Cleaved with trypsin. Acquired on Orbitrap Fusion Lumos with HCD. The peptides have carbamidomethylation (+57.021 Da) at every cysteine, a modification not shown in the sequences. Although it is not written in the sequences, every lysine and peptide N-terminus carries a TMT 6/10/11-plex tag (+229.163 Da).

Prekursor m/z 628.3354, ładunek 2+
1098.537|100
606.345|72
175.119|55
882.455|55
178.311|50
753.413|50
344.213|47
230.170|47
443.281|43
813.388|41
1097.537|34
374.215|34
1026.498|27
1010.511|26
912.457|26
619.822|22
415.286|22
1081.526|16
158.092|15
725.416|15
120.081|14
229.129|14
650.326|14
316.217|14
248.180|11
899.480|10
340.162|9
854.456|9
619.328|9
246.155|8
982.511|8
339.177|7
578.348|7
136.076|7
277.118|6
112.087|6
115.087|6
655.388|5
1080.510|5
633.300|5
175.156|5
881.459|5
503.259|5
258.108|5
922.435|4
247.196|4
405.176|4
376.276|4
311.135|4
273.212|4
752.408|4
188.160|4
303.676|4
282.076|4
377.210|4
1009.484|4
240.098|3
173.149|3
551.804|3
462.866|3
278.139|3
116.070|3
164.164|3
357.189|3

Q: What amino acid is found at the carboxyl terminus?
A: Residue: arginine (R).

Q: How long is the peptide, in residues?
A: Residues: 8.

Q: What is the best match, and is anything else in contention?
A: NVYFEQAR
Probability: 0.99
Runners-up: -

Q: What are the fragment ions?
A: 112.09 = imm. R-NH3 | 120.08 = imm. F | 136.08 = imm. Y | 158.09 = y1-NH3 | 175.12 = y1 | 229.13 = y2-NH3 | 230.17 = tag ion | 240.10 = int(EQ-H2O) | 246.16 = y2 | 258.11 = int(EQ) | 277.12 = int(FE) | 316.22 = a1 | 344.21 = b1 | 357.19 = y3-NH3 | 374.22 = y3 | 405.18 = int(FEQ) | 415.29 = a2 | 443.28 = b2 | 503.26 = y4 | 578.35 = a3 | 606.35 = b3 | 619.33 = precursor-H2O^2+ | 619.82 = precursor-NH3^2+ | 633.30 = y5-NH3 | 650.33 = y5 | 725.42 = a4 | 753.41 = b4 | 813.39 = y6 | 854.46 = a5 | 882.46 = b5 | 912.46 = y7 | 1010.51 = b6

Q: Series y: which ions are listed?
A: y1, y2, y3, y4, y5, y6 and y7.